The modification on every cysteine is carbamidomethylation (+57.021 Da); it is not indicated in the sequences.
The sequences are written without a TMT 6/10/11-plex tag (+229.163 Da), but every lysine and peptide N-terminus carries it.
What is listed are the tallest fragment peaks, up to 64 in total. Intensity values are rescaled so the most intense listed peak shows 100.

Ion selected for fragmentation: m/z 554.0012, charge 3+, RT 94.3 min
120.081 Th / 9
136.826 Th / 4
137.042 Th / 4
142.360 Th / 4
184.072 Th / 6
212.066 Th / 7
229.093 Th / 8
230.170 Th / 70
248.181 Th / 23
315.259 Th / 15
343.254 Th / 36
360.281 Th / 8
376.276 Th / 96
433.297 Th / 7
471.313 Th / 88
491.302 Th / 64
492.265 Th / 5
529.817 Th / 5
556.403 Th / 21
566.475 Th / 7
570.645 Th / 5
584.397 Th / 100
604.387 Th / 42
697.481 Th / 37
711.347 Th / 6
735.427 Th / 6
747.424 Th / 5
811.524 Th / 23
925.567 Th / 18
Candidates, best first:
* IQLINNMLDK (99%)
Modified residues: only the fixed ones
Formula: C68[13C]8H132N16[15N]2O20S
Protein: Phosphoglycerate kinase 1 (Pgk1, P09411)
Location: 221-230
Measured neutral mass: 1658.982 Da
Identified fragments:
120.081 Th / 9 = n/a
136.826 Th / 4 = n/a
137.042 Th / 4 = n/a
142.360 Th / 4 = n/a
184.072 Th / 6 = n/a
212.066 Th / 7 = n/a
229.093 Th / 8 = NN internal
230.170 Th / 70 = intact tag
248.181 Th / 23 = n/a
315.259 Th / 15 = a1
343.254 Th / 36 = b1
360.281 Th / 8 = n/a
376.276 Th / 96 = y1
433.297 Th / 7 = n/a
471.313 Th / 88 = b2
491.302 Th / 64 = y2
492.265 Th / 5 = n/a
529.817 Th / 5 = n/a
556.403 Th / 21 = a3
566.475 Th / 7 = n/a
570.645 Th / 5 = n/a
584.397 Th / 100 = b3
604.387 Th / 42 = y3
697.481 Th / 37 = b4
711.347 Th / 6 = n/a
735.427 Th / 6 = y4
747.424 Th / 5 = n/a
811.524 Th / 23 = b5
925.567 Th / 18 = b6

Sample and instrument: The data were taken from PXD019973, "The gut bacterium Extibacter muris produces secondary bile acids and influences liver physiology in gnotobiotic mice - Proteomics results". Sample species: Mus musculus. Sample details: material: liver. Proteins were digested with trypsin. The mass spectrometer was Q Exactive HF.